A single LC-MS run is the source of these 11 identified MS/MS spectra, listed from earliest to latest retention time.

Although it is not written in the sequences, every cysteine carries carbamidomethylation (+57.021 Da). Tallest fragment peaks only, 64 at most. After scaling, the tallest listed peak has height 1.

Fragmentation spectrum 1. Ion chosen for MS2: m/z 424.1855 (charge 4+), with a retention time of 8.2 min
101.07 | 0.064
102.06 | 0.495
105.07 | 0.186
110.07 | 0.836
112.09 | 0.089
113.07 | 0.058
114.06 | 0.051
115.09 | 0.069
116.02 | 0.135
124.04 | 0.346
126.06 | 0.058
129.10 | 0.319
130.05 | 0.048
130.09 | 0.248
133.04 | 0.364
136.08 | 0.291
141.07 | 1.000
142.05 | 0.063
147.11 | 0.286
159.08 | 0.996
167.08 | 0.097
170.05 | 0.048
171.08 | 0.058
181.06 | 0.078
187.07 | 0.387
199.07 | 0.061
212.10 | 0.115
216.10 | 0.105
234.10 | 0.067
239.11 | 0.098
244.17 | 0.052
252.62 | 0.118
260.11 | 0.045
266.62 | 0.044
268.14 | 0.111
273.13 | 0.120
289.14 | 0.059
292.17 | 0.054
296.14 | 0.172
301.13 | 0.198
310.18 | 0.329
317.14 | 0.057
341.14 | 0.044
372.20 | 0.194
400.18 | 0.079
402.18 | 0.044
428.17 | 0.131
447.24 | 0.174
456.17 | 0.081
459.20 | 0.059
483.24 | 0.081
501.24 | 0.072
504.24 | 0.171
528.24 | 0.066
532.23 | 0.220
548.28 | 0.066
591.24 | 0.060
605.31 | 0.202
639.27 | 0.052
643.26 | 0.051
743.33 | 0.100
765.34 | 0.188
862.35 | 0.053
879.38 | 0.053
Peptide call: GESQRCPNCGTHYK
Confidence: 99%
Annotated peaks:
- a2, 159.08
- imm(H), 110.07
- imm(E), 102.06
- b2, 187.07
- imm(C(cam)), 133.04
- y2, 310.18
- y1-H2O, 129.10
- imm(Y), 136.08
- y1, 147.11
- y1-NH3, 130.09
- internal SQRC, 532.23
- y5, 605.31
- internal SQR, 372.20
- y6, 765.34
- y3, 447.24
- internal GTH, 296.14
- imm(R-NH3), 112.09
- internal CGTH, 456.17
- internal ESQR, 501.24
- y4, 548.28
- internal RCPN, 528.24
- imm(Q), 101.07
- internal GTHY, 459.20
- y2-H2O, 292.17
- y7, 879.38
- y7-NH3, 862.35
- internal THY, 402.18

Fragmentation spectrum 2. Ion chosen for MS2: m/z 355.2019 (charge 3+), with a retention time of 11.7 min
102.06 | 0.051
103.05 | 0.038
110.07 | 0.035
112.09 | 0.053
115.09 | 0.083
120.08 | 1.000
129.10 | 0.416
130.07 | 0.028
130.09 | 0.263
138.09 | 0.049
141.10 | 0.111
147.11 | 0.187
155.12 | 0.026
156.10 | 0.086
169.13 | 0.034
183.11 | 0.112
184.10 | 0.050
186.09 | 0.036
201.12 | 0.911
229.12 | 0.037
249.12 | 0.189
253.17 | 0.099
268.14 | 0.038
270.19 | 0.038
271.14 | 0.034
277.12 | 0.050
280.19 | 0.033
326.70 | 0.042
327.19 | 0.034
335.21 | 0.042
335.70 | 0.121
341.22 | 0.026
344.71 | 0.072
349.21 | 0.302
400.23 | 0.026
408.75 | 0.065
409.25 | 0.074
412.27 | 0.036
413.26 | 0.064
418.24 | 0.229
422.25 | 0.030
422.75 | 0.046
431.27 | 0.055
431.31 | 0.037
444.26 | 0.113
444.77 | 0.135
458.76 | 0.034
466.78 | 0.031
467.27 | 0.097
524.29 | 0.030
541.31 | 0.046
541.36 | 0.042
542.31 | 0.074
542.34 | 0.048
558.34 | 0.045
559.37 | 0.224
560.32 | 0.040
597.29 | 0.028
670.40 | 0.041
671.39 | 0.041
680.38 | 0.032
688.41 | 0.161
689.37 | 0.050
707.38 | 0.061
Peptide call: DLFEQRKK
Confidence: 99%
Annotated peaks:
- imm(F), 120.08
- a2, 201.12
- y1-H2O, 129.10
- y1-NH3, 130.09
- y6++, 418.24
- y4, 559.37
- internal FE-CO, 249.12
- y1, 147.11
- y5, 688.41
- y5-H2O++, 335.70
- internal EQRK, 542.31
- y5++, 344.71
- internal QRK, 413.26
- imm(R-NH3), 112.09
- imm(E), 102.06
- internal FE, 277.12
- y4-NH3, 542.34
- y4-H2O, 541.36
- y5-H2O, 670.40
- y5-NH3, 671.39
- y3, 431.31
- b2, 229.12
- y4++, 280.19

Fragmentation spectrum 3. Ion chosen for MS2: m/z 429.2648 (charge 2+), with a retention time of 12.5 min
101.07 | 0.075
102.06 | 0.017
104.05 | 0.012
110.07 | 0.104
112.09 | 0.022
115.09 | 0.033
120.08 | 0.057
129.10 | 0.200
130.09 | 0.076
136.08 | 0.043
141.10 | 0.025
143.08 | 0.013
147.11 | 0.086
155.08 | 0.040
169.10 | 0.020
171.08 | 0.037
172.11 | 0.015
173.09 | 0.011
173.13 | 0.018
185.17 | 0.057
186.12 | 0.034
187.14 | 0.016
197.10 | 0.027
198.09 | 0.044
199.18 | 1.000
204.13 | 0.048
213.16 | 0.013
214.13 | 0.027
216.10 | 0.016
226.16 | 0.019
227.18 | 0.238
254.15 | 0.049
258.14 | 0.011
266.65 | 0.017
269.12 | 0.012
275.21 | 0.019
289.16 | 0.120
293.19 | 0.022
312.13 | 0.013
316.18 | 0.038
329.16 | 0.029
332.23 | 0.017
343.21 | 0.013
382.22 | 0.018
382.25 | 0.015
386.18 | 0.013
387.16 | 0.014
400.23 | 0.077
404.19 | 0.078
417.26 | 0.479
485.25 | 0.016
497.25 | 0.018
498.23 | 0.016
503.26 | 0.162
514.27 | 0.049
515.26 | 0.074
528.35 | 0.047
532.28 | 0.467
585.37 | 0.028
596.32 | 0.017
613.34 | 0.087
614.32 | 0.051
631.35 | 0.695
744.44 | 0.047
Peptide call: LIVDGRGK
Confidence: 99%
Annotated peaks:
- a2, 199.18
- y6, 631.35
- y4, 417.26
- y5, 532.28
- b2, 227.18
- y1-H2O, 129.10
- y6-H2O, 613.34
- y1, 147.11
- y4-NH3, 400.23
- y1-NH3, 130.09
- y5-NH3, 515.26
- internal IV-CO, 185.17
- y6-NH3, 614.32
- y5-H2O, 514.27
- y2, 204.13
- y7, 744.44
- y6++, 316.18
- y2-H2O, 186.12
- internal DGR, 329.16
- internal GR, 214.13
- imm(R-NH3), 112.09
- y5++, 266.65
- y3-NH3, 343.21
- internal DGRG, 386.18
- internal IV, 213.16

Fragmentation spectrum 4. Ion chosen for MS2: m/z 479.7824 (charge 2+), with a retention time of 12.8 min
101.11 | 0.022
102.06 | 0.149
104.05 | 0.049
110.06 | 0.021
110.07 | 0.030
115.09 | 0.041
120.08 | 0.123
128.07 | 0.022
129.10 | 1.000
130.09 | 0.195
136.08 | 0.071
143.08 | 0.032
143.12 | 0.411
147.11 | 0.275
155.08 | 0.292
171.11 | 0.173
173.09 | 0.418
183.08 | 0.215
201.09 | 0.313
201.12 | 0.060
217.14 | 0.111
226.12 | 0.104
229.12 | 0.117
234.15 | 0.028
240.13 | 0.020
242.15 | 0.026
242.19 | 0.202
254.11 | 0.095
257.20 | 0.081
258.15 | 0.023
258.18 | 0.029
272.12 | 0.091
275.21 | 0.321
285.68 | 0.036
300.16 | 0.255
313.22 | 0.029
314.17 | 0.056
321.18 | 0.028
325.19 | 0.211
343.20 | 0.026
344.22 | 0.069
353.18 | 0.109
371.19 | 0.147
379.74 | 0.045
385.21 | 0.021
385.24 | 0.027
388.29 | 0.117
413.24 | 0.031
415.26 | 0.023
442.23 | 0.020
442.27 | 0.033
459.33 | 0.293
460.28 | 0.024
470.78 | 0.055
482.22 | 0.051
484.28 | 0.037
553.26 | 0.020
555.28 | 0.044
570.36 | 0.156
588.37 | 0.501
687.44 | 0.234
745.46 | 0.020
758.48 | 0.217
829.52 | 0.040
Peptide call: EAAVEALKK
Confidence: 99%
Annotated peaks:
- y1-H2O, 129.10
- y5, 588.37
- a2, 173.09
- internal AV-CO, 143.12
- y2, 275.21
- b2, 201.09
- y4, 459.33
- y1, 147.11
- internal AVE, 300.16
- y6, 687.44
- y7, 758.48
- b2-H2O, 183.08
- internal LK, 242.19
- y1-NH3, 130.09
- internal AV, 171.11
- y5-H2O, 570.36
- a1, 102.06
- b4, 371.19
- internal VE, 229.12
- y3, 388.29
- b4-H2O, 353.18
- b3-H2O, 254.11
- b3, 272.12
- y2-H2O, 257.20
- y6++, 344.22
- internal VE-CO, 201.12
- internal EAL, 314.17
- prec-H2O++, 470.78
- b5-H2O, 482.22
- y7++, 379.74
- internal AA-CO, 115.09
- y8, 829.52
- y5-H2O++, 285.68
- internal EALK, 442.27
- internal AA, 143.08
- internal VEAL, 413.24
- internal ALK, 313.22
- y2-NH3, 258.18
- a4, 343.20
- internal AAV, 242.15
- y8++, 415.26
- imm(K), 101.11
- b6-H2O, 553.26

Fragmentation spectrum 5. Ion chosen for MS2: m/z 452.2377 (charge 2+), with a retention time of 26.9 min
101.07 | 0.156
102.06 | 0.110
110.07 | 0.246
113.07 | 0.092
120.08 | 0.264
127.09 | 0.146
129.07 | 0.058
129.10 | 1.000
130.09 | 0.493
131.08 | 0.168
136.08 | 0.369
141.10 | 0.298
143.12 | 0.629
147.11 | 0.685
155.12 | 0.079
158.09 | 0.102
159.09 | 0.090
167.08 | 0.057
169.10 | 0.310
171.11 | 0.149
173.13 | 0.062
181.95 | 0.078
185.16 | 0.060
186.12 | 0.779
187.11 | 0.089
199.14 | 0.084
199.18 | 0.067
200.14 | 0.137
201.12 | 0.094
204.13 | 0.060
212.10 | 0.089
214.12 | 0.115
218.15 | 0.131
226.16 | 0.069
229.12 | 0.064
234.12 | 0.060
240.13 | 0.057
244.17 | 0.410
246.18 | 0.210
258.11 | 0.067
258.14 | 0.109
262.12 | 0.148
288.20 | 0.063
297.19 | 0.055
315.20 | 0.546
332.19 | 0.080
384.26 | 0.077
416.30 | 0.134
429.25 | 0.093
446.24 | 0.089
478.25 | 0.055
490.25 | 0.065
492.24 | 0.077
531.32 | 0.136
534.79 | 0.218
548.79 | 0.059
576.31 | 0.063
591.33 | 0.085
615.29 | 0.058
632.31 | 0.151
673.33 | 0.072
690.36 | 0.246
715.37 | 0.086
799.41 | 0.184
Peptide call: NVNFNPAK
Confidence: 99%
Annotated peaks:
- y1-H2O, 129.10
- a2, 186.12
- y1, 147.11
- y3, 315.20
- y1-NH3, 130.09
- imm(F), 120.08
- y6, 690.36
- y2-H2O, 200.14
- y2, 218.15
- b2, 214.12
- y2-NH3, 201.12
- y4, 429.25
- y6-NH3, 673.33
- y5, 576.31
- y3-H2O, 297.19

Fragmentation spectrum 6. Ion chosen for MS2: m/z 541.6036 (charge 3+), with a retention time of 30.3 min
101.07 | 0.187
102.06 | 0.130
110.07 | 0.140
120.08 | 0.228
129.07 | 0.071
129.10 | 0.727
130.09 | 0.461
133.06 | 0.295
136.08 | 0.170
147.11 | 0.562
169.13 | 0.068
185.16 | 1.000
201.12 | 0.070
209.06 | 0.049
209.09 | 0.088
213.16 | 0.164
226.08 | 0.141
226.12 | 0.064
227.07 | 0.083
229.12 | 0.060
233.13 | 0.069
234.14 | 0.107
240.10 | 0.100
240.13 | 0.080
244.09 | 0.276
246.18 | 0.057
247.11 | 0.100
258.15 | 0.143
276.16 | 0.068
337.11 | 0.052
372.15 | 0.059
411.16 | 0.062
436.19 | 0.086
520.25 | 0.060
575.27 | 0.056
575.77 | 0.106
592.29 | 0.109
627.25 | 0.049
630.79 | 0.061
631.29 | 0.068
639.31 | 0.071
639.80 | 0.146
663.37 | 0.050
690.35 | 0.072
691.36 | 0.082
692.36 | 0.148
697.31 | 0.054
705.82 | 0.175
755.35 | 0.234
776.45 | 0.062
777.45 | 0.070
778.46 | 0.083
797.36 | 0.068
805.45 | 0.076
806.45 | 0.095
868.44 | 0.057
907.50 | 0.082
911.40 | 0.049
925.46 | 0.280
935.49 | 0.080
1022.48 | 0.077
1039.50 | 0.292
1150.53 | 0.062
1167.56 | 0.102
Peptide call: VIDQQNGLYRCEK
Confidence: 99%
Annotated peaks:
- a2, 185.16
- y1-H2O, 129.10
- y1, 147.11
- y1-NH3, 130.09
- y8, 1039.50
- y7, 925.46
- internal DQ, 244.09
- y5, 755.35
- imm(Q), 101.07
- y11++, 705.82
- imm(Y), 136.08
- b2, 213.16
- y10-NH3++, 639.80
- y2-H2O, 258.15
- imm(E), 102.06
- y4, 592.29
- y9-NH3++, 575.77
- y9, 1167.56
- y3, 436.19
- y8-NH3, 1022.48
- y10-H2O++, 639.31
- internal ID-CO, 201.12
- y2, 276.16
- y9-NH3, 1150.53
- y8++, 520.25
- internal ID, 229.12
- internal DQQ, 372.15
- y4-NH3, 575.27
- y11-NH3++, 697.31

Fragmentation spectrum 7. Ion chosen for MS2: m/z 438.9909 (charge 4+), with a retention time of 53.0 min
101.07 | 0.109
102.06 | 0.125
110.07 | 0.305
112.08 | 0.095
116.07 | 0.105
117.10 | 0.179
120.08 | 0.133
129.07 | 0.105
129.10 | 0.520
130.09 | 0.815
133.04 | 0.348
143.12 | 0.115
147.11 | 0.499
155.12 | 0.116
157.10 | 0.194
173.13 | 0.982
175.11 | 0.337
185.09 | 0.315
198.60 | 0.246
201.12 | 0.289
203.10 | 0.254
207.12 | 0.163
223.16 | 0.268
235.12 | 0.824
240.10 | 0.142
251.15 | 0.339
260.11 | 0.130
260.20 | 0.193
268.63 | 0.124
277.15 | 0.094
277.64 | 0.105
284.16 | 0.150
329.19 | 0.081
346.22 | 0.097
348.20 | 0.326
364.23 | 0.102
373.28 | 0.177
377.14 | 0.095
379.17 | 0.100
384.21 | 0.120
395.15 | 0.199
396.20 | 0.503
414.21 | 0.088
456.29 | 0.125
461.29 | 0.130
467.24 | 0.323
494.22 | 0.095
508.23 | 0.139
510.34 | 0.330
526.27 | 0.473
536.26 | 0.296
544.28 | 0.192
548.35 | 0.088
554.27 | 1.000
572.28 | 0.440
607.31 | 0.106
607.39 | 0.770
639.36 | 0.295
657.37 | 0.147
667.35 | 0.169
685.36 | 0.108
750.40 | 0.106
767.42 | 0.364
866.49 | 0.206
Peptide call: EQRASITTVCPHIIK
Confidence: 99%
Annotated peaks:
- b5-H2O, 554.27
- internal SI-CO, 173.13
- internal PH, 235.12
- y1-NH3, 130.09
- y5, 607.39
- y1-H2O, 129.10
- b3-H2O, 396.20
- y1, 147.11
- b5, 572.28
- y6, 767.42
- imm(C(cam)), 133.04
- internal HI, 251.15
- internal TT-CO, 175.11
- y4, 510.34
- internal PHI, 348.20
- b4-H2O, 467.24
- internal TT-H2O, 185.09
- imm(H), 110.07
- internal SI, 201.12
- internal HI-CO, 223.16
- internal TT, 203.10
- b3-H2O++, 198.60
- y7, 866.49
- internal CPH, 395.15
- y2, 260.20
- a5, 544.28
- y3, 373.28
- b6-H2O, 667.35
- internal PH-CO, 207.12
- a6, 657.37
- b2-H2O, 240.10
- internal CPHI, 508.23
- internal VC, 260.11
- internal PHII, 461.29
- a1, 102.06
- y6++, 384.21
- imm(Q), 101.07
- b6, 685.36
- y6-NH3, 750.40
- b5-H2O++, 277.64
- internal HII, 364.23
- internal VCPH, 494.22
- b3, 414.21

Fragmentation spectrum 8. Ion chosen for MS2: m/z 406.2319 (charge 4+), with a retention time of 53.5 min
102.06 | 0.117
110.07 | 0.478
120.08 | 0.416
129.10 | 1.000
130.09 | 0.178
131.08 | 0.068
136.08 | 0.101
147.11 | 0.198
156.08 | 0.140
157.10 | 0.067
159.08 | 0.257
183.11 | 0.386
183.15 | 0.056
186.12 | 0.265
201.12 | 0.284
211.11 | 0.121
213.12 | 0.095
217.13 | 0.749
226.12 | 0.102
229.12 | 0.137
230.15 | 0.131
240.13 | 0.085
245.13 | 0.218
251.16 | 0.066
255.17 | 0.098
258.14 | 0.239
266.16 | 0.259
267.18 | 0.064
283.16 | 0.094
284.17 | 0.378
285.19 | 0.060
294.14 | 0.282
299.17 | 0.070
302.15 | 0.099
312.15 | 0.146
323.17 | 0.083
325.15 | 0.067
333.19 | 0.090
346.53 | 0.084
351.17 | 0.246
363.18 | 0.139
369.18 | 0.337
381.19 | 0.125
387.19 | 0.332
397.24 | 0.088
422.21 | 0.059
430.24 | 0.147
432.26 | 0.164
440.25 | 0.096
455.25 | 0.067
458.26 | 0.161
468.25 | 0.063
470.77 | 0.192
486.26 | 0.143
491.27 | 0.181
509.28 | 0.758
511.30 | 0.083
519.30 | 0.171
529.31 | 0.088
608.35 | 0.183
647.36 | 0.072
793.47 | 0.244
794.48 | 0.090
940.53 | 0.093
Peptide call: EVTGVVPFGKVPQHK
Confidence: 99%
Annotated peaks:
- y1-H2O, 129.10
- y4, 509.28
- internal PF-CO, 217.13
- imm(H), 110.07
- imm(F), 120.08
- y2, 284.17
- b4-H2O, 369.18
- b4, 387.19
- a2, 201.12
- internal GK, 186.12
- y2-H2O, 266.16
- internal TG, 159.08
- y7, 793.47
- internal VTG, 258.14
- internal PF, 245.13
- y1, 147.11
- y8++, 470.77
- y5, 608.35
- y4-H2O, 491.27
- y1-NH3, 130.09
- y9++, 519.30
- internal FGKV, 432.26
- a5, 458.26
- internal PFGK, 430.24
- b3-H2O, 312.15
- b5, 486.26
- internal PQH, 363.18
- b2, 229.12
- b2-H2O, 211.11
- a1, 102.06
- internal PQ, 226.12
- internal PFG, 302.15
- y8, 940.53
- internal FGK, 333.19
- y7++, 397.24
- internal PFGKV, 529.31
- internal VTG-H2O, 240.13
- y9+++, 346.53
- internal TG-CO, 131.08
- internal GV, 157.10
- b5-H2O, 468.25
- internal GKV, 285.19

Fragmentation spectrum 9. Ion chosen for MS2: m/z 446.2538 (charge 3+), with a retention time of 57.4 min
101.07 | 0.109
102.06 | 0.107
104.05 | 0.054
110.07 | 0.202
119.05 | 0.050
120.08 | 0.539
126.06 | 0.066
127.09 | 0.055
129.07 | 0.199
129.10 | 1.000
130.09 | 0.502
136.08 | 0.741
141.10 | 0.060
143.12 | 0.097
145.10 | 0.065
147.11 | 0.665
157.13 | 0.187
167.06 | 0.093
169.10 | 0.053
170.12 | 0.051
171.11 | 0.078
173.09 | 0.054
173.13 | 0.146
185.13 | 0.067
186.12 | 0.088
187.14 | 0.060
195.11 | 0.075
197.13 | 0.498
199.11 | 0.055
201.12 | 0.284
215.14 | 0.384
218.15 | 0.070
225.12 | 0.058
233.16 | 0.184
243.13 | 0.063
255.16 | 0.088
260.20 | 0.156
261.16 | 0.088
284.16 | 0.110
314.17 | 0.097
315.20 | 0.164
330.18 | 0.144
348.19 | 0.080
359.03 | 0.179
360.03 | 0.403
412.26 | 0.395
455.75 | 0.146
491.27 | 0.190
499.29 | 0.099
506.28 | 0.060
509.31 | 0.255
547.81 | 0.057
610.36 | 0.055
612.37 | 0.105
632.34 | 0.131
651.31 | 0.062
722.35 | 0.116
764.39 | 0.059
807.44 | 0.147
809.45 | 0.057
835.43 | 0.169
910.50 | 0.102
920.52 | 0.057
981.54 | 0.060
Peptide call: EILATERTYLK
Confidence: 99%
Annotated peaks:
- y1-H2O, 129.10
- imm(Y), 136.08
- y1, 147.11
- y1-NH3, 130.09
- a2, 215.14
- y8++, 491.27
- y2, 260.20
- y7++, 455.75
- a1, 102.06
- y7, 910.50
- b2, 243.13
- y8, 981.54
- b2-H2O, 225.12
- y6, 809.45
- y9++, 547.81

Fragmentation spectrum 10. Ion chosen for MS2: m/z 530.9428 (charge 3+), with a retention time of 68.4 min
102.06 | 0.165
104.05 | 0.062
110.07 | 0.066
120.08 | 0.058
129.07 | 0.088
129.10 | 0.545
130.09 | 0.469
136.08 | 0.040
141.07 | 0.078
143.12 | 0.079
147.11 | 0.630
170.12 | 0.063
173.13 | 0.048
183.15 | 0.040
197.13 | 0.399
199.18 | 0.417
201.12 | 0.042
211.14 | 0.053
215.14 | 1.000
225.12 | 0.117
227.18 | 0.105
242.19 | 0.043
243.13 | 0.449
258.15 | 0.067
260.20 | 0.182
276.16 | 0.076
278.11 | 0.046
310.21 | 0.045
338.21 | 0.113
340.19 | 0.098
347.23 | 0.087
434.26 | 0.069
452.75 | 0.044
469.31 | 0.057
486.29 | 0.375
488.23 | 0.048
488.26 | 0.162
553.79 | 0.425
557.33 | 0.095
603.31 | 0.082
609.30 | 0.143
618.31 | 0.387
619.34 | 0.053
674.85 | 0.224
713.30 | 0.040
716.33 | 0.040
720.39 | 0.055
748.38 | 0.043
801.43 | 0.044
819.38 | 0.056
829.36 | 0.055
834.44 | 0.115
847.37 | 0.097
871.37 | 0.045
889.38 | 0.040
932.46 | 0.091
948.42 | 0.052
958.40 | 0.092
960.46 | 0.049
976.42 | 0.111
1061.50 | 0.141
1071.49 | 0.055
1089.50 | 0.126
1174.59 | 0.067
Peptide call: ELLEMAREGGASSLK
Confidence: 99%
Annotated peaks:
- a2, 215.14
- y1, 147.11
- y1-H2O, 129.10
- y1-NH3, 130.09
- b2, 243.13
- y11++, 553.79
- y12++, 618.31
- y13++, 674.85
- y2, 260.20
- a1, 102.06
- y10++, 488.26
- y12-H2O++, 609.30
- b2-H2O, 225.12
- b3-H2O, 338.21
- internal GA, 129.07
- y3, 347.23
- y4, 434.26
- imm(M), 104.05
- y7, 619.34
- internal SL-CO, 173.13
- internal EMAR, 488.23
- y9++, 452.75
- y8, 748.38
- y2-H2O, 242.19
- internal SL, 201.12
Likely interfering peptide: LLNYAPLEK, 2+, precursor 530.81. Ions: b2 227.18, y2 276.16, y4 486.29, y5 557.33, y6 720.39, y7 834.44

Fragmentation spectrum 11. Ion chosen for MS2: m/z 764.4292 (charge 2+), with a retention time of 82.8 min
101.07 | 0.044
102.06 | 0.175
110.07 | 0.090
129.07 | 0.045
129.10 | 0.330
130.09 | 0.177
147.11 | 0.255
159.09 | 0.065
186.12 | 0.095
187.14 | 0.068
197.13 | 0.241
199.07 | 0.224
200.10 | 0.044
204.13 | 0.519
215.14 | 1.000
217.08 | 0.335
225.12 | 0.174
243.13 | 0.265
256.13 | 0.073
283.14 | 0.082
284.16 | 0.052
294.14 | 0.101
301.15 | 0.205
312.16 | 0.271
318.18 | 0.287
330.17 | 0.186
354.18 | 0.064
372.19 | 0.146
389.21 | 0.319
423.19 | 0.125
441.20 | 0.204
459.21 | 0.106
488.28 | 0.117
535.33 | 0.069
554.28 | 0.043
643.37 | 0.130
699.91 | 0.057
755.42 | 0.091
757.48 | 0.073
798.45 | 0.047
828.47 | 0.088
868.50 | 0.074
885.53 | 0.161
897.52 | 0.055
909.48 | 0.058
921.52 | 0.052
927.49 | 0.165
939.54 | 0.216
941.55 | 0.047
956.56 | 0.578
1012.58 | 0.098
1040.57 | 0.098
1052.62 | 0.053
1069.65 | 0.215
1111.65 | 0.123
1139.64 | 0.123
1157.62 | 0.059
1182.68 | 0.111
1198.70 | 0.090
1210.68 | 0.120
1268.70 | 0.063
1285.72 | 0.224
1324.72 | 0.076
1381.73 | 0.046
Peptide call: ELSEIAQRIVANGK
Confidence: 99%
Annotated peaks:
- a2, 215.14
- y9, 956.56
- y2, 204.13
- internal SE, 217.08
- y1-H2O, 129.10
- y4, 389.21
- y3, 318.18
- b3-H2O, 312.16
- b2, 243.13
- y1, 147.11
- internal SE-H2O, 199.07
- y12, 1285.72
- y9-NH3, 939.54
- y10, 1069.65
- y3-NH3, 301.15
- b4-H2O, 441.20
- b3, 330.17
- y1-NH3, 130.09
- a1, 102.06
- b2-H2O, 225.12
- b8, 927.49
- y8, 885.53
- y4-NH3, 372.19
- y12++, 643.37
- a10, 1111.65
- b10, 1139.64
- b11, 1210.68
- y5, 488.28
- a11, 1182.68
- b4, 459.21
- a9, 1012.58
- b9, 1040.57
- y2-H2O, 186.12
- prec-H2O++, 755.42
- y11, 1198.70
- b12, 1324.72
- y8-NH3, 868.50
- y10++, 535.33
- y12-NH3, 1268.70
- b8-H2O, 909.48
- y13++, 699.91
- y10-NH3, 1052.62
- b13, 1381.73
- imm(Q), 101.07
- internal AQ, 200.10
- b5-H2O, 554.28

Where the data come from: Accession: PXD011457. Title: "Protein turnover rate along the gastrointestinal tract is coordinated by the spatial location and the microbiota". Taxon: Mus musculus. Recorded for this sample: fraction: SAX fraction pH 11. Digestion protease: trypsin. The data were collected using HCD fragmentation.